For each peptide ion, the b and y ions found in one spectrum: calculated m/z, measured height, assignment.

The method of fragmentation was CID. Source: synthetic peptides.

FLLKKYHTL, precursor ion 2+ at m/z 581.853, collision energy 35
233.150 | 40 = y2 / 251.673 | 1 = b4^2 / 261.160 | 27 = b2
267.140 | 1 = y4^2 / 331.187 | 1 = y5^2 / 370.208 | 7 = y3
374.244 | 8 = b3 / 395.235 | 4 = y6^2 / 397.252 | 1 = b6^2
451.777 | 47 = y7^2 / 465.782 | 44 = b7^2 / 502.339 | 10 = b4
508.319 | 29 = y8^2 / 516.305 | 100 = b8^2 / 533.272 | 11 = y4
630.434 | 6 = b5 / 661.367 | 24 = y5 / 789.462 | 27 = y6
793.497 | 7 = b6 / 902.546 | 32 = y7 / 930.556 | 14 = b7
1015.630 | 2 = y8 / 1031.604 | 1 = b8

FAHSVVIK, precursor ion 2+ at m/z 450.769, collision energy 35
147.113 | 3 = y1 / 219.113 | 4 = b2 / 260.197 | 3 = y2
271.640 | 1 = b5^2 / 321.174 | 1 = b6^2 / 341.716 | 100 = y6^2
356.172 | 8 = b3 / 359.265 | 2 = y3 / 377.235 | 13 = y7^2
377.716 | 3 = b7^2 / 443.204 | 1 = b4 / 458.334 | 2 = y4
542.272 | 2 = b5 / 545.366 | 17 = y5 / 641.341 | 7 = b6
682.425 | 19 = y6 / 753.462 | 2 = y7 / 754.425 | 9 = b7

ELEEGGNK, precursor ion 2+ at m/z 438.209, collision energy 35
147.113 | 9 = y1 / 243.134 | 10 = b2 / 252.624 | 1 = y5^2
261.156 | 15 = y2 / 317.146 | 20 = y6^2 / 318.177 | 21 = y3
372.177 | 8 = b3 / 375.199 | 100 = y4 / 501.219 | 14 = b4
504.241 | 71 = y5 / 558.241 | 6 = b5 / 615.262 | 48 = b6
633.284 | 28 = y6 / 729.305 | 1 = b7 / 746.368 | 3 = y7

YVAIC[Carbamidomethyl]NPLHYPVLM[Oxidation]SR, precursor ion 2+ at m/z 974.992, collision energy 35
334.176 | 8 = b3 / 409.186 | 5 = y3 / 447.260 | 5 = b4
522.270 | 8 = y4 / 566.303 | 1 = y9^2 / 607.291 | 4 = b5
614.829 | 4 = y10^2 / 616.300 | 2 = b10^2 / 621.339 | 1 = y5
664.826 | 5 = b11^2 / 671.850 | 8 = y11^2 / 714.361 | 2 = b12^2
718.392 | 86 = y6 / 721.334 | 7 = b6 / 751.866 | 15 = y12^2
770.903 | 1 = b13^2 / 808.408 | 27 = y13^2 / 818.387 | 19 = b7
844.420 | 52 = b14^2 / 881.455 | 100 = y7 / 893.461 | 4 = y15^2
931.471 | 21 = b8 / 1018.514 | 34 = y8 / 1068.530 | 81 = b9
1131.598 | 7 = y9 / 1228.651 | 64 = y10 / 1231.593 | 96 = b10
1328.646 | 1 = b11 / 1342.694 | 20 = y11 / 1427.714 | 8 = b12
1502.724 | 19 = y12 / 1540.798 | 8 = b13 / 1686.845 | 2 = y14
1687.833 | 7 = b14 / 1774.865 | 3 = b15

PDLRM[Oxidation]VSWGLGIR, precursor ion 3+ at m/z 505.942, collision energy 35
173.116 | 1 = y3^2 / 175.119 | 4 = y1 / 213.087 | 10 = b2
229.658 | 2 = y4^2 / 241.640 | 3 = b4^2 / 258.169 | 1 = y5^2
288.203 | 4 = y2 / 315.157 | 9 = b5^2 / 326.171 | 3 = b3
345.224 | 40 = y3 / 351.208 | 41 = y6^2 / 364.692 | 28 = b6^2
394.724 | 30 = y7^2 / 408.208 | 64 = b7^2 / 444.259 | 3 = y8^2
458.309 | 24 = y4 / 482.272 | 4 = b4 / 501.247 | 2 = b8^2
515.330 | 100 = y5 / 529.758 | 17 = b9^2 / 586.300 | 13 = b10^2
595.827 | 8 = y10^2 / 614.811 | 5 = b11^2 / 629.308 | 6 = b5
652.369 | 45 = y11^2 / 671.353 | 1 = b12^2 / 701.409 | 68 = y6
709.882 | 42 = y12^2 / 728.376 | 14 = b6 / 788.441 | 19 = y7
815.408 | 19 = b7 / 887.510 | 1 = y8 / 1001.487 | 2 = b8
1034.545 | 1 = y9 / 1058.509 | 3 = b9

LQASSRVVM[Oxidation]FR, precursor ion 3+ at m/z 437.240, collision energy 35
175.119 | 1 = y1 / 235.115 | 1 = y3^2 / 242.150 | 20 = b2
284.649 | 1 = y4^2 / 313.187 | 4 = b3 / 322.180 | 1 = b6^2
322.187 | 1 = y2 / 334.183 | 1 = y5^2 / 371.714 | 1 = b7^2
412.234 | 1 = y6^2 / 421.248 | 1 = b8^2 / 455.750 | 2 = y7^2
469.223 | 1 = y3 / 494.766 | 1 = b9^2 / 499.266 | 11 = y8^2
534.785 | 100 = y9^2 / 568.291 | 1 = y4 / 568.300 | 1 = b10^2
598.814 | 22 = y10^2 / 643.352 | 1 = b6 / 667.360 | 1 = y5
742.421 | 1 = b7 / 823.461 | 1 = y6 / 841.489 | 1 = b8
988.524 | 1 = b9

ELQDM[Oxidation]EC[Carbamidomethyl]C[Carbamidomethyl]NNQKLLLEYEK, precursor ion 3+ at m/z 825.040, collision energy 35
243.134 | 3 = b2 / 276.155 | 4 = y2 / 341.176 | 5 = y5^2
371.193 | 5 = b3 / 439.219 | 21 = y3 / 454.260 | 2 = y7^2
486.219 | 4 = b4 / 518.308 | 7 = y8^2 / 568.261 | 40 = y4
582.337 | 9 = y9^2 / 633.255 | 5 = b5 / 639.359 | 27 = y10^2
681.345 | 50 = y5 / 696.380 | 36 = y11^2 / 762.297 | 18 = b6
776.395 | 47 = y12^2 / 794.429 | 41 = y6 / 840.345 | 4 = b13^2
856.411 | 95 = y13^2 / 896.887 | 6 = b14^2 / 907.513 | 22 = y7
920.932 | 100 = y14^2 / 922.328 | 68 = b7 / 953.429 | 3 = b15^2
1017.950 | 2 = b16^2 / 1035.609 | 6 = y8 / 1082.359 | 5 = b8
1099.482 | 5 = b17^2 / 1115.993 | 24 = y17^2 / 1163.667 | 2 = y9
1164.003 | 2 = b18^2 / 1172.535 | 1 = y18^2 / 1196.402 | 1 = b9
1277.710 | 2 = y10 / 1310.445 | 1 = b10 / 1391.753 | 2 = y11

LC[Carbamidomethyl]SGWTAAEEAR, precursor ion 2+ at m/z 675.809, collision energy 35
246.156 | 9 = y2 / 274.122 | 24 = b2 / 361.154 | 6 = b3
374.185 | 1 = y7^2 / 375.199 | 11 = y3 / 418.175 | 3 = b4
467.225 | 2 = y8^2 / 504.241 | 20 = y4 / 539.252 | 1 = y10^2
575.278 | 28 = y5 / 604.255 | 21 = b5 / 619.267 | 19 = y11^2
646.315 | 35 = y6 / 705.302 | 6 = b6 / 747.363 | 64 = y7
776.340 | 8 = b7 / 847.377 | 6 = b8 / 933.442 | 15 = y8
976.419 | 5 = b9 / 990.464 | 23 = y9 / 1077.496 | 100 = y10
1105.462 | 5 = b10 / 1176.499 | 4 = b11 / 1237.527 | 1 = y11

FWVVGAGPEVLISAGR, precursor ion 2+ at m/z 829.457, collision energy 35
303.178 | 7 = y3 / 334.155 | 25 = b2 / 390.210 | 18 = y4
433.223 | 22 = b3 / 499.785 | 2 = y10^2 / 503.294 | 12 = y5
532.292 | 30 = b4 / 589.313 | 15 = b5 / 616.378 | 34 = y6
660.350 | 29 = b6 / 662.883 | 21 = y14^2 / 715.446 | 14 = y7
717.372 | 17 = b7 / 755.922 | 29 = y15^2 / 941.541 | 37 = y9
943.467 | 18 = b9 / 998.563 | 96 = y10 / 1069.600 | 18 = y11
1126.621 | 100 = y12 / 1225.690 | 40 = y13 / 1268.704 | 13 = b12
1324.758 | 16 = y14 / 1355.736 | 4 = b13 / 1426.773 | 6 = b14

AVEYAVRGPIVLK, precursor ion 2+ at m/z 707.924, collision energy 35
260.197 | 17 = y2 / 300.155 | 6 = b3 / 313.715 | 1 = y6^2
359.265 | 11 = y3 / 395.216 | 1 = b7^2 / 441.300 | 1 = y8^2
463.219 | 5 = b4 / 472.253 | 4 = b9^2 / 472.349 | 4 = y4
476.819 | 5 = y9^2 / 528.795 | 25 = b10^2 / 534.256 | 11 = b5
558.350 | 50 = y10^2 / 569.402 | 6 = y5 / 578.330 | 10 = b11^2
622.872 | 49 = y11^2 / 626.424 | 26 = y6 / 633.324 | 7 = b6
672.406 | 10 = y12^2 / 782.525 | 18 = y7 / 789.425 | 31 = b7
846.447 | 9 = b8 / 881.593 | 19 = y8 / 943.500 | 1 = b9
952.630 | 20 = y9 / 1056.584 | 47 = b10 / 1115.693 | 13 = y10
1155.652 | 100 = b11 / 1244.736 | 11 = y11 / 1268.736 | 65 = b12

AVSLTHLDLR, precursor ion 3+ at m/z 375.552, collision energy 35
171.113 | 13 = b2 / 175.119 | 1 = y1 / 202.119 | 1 = y3^2
258.145 | 2 = b3 / 288.203 | 8 = y2 / 305.171 | 1 = b6^2
327.190 | 1 = y5^2 / 361.713 | 1 = b7^2 / 371.229 | 1 = b4
377.714 | 1 = y6^2 / 403.230 | 1 = y3 / 419.227 | 1 = b8^2
434.256 | 5 = y7^2 / 472.277 | 1 = b5 / 477.772 | 100 = y8^2
516.314 | 2 = y4 / 527.306 | 3 = y9^2 / 609.336 | 1 = b6
653.373 | 1 = y5 / 754.421 | 1 = y6 / 867.505 | 1 = y7

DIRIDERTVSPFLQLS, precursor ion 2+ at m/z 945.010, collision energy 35
347.193 | 1 = y3 / 385.219 | 5 = b3 / 460.277 | 1 = y4
498.303 | 52 = b4 / 500.265 | 1 = b8^2 / 549.799 | 1 = b9^2
574.327 | 1 = y10^2 / 593.315 | 1 = b10^2 / 607.345 | 1 = y5
613.330 | 66 = b5 / 641.841 | 1 = b11^2 / 696.362 | 1 = y12^2
704.398 | 7 = y6 / 715.375 | 6 = b12^2 / 742.373 | 10 = b6
771.917 | 4 = b13^2 / 791.430 | 5 = y7 / 830.954 | 13 = y14^2
835.947 | 19 = b14^2 / 890.498 | 2 = y8 / 892.489 | 34 = b15^2
898.474 | 3 = b7 / 991.546 | 1 = y9 / 999.522 | 1 = b8
1098.590 | 4 = b9 / 1147.647 | 18 = y10 / 1185.622 | 1 = b10
1276.690 | 100 = y11 / 1282.675 | 1 = b11 / 1391.717 | 3 = y12
1429.743 | 1 = b12 / 1504.801 | 4 = y13 / 1542.828 | 1 = b13
1670.886 | 1 = b14